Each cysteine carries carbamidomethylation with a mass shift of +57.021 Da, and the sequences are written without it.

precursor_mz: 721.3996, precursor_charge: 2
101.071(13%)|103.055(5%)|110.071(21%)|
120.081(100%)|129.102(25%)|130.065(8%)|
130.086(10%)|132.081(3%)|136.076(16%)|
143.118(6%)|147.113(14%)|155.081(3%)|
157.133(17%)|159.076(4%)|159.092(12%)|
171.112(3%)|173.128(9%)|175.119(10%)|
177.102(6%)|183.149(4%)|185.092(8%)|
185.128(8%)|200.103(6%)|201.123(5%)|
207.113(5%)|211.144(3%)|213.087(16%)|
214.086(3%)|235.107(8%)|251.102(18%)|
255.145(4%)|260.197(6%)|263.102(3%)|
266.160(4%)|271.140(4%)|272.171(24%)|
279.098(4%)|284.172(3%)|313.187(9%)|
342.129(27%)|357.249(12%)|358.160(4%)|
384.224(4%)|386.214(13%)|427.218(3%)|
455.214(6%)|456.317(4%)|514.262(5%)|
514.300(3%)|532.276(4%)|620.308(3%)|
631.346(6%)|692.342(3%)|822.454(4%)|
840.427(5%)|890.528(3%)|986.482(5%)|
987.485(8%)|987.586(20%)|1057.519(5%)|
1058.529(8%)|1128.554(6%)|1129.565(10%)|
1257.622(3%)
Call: PDELPFSTVVPLK
Est. probability: 0.99
Mods: none
Elemental formula: C68H108N14O20
Precursor error: -1.2 ppm
Intensity explained: 45%
Bond coverage: 8 of 12
Precursor neutral mass: 1440.785 Da
Labelled peaks:
F immonium: 120.081
b3+: 342.129
y1-H2O+: 129.102
y9+: 987.586
b2+: 213.087
y1+: 147.113
y3+: 357.249
y1-NH3+: 130.086
a2+: 185.092
int(PFSTVV): 631.346
y2+: 260.197
b4+: 455.214
b9+: 986.482
int(PFSTV): 532.276
y4+: 456.317
int(DEL): 358.160
a4+: 427.218
y8+: 890.528

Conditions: Digestion protease: trypsin. MS/MS acquired on Q Exactive HF-X.